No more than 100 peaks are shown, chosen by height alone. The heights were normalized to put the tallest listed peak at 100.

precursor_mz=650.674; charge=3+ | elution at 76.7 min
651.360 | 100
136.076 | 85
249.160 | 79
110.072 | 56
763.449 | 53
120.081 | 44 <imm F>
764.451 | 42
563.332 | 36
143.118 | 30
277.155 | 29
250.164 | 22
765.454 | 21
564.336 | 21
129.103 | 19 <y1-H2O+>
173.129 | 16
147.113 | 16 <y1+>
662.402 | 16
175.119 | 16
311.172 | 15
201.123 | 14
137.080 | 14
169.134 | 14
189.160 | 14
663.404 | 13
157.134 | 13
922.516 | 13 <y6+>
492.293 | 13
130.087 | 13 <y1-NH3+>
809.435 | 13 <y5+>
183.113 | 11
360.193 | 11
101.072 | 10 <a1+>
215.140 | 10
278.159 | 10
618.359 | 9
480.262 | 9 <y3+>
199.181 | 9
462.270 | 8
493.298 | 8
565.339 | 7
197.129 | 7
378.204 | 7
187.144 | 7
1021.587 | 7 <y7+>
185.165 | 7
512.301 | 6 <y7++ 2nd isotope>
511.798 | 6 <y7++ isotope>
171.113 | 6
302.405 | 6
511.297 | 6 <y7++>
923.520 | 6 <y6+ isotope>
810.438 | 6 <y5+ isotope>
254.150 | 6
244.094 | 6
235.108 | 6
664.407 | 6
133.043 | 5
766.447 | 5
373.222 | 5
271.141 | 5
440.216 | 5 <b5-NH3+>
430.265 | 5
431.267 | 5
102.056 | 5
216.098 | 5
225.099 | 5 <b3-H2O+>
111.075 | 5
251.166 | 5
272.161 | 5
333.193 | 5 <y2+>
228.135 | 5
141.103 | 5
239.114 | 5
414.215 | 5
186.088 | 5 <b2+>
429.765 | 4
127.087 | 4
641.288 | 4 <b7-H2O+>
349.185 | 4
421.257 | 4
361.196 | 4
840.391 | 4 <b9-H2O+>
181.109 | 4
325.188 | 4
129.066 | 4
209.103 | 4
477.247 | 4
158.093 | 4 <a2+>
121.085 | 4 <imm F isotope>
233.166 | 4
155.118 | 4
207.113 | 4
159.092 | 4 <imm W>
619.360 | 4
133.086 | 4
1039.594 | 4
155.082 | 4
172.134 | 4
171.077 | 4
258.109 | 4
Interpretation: QGGITSDQAAVISK(+114.04)FWK (99%)
Modified residues: a diglycine remnant of ubiquitin on K14; Chemical formula: C87H136N24O27; Calculated mass: 1949.0007 Da; Explained intensity: 17%; Backbone bonds with an ion: 7 of 16; Source protein: COMM domain-containing protein 1 (COMMD1, Q8N668); Taxon: Homo sapiens; Observed mass: 1949.000 Da

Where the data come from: organism=Homo sapiens. The study develops a data-independent acquisition workflow for antibody-enriched diGly (ubiquitin remnant) peptides and applies it to TNF signaling and the circadian ubiquitinome in human cell lines. Sample conditions: strain: U2OS; material: cells; treatment: MG132 (proteasome inhibitor); dose: 10 µM; time: 4 h; medium: DMEM with 10% fetal bovine serum; extract: diGly (K-ε-GG) antibody enrichment; fraction: pool P1. Protease: trypsin. The fragmentation method was HCD, and the measurements were made on Q Exactive.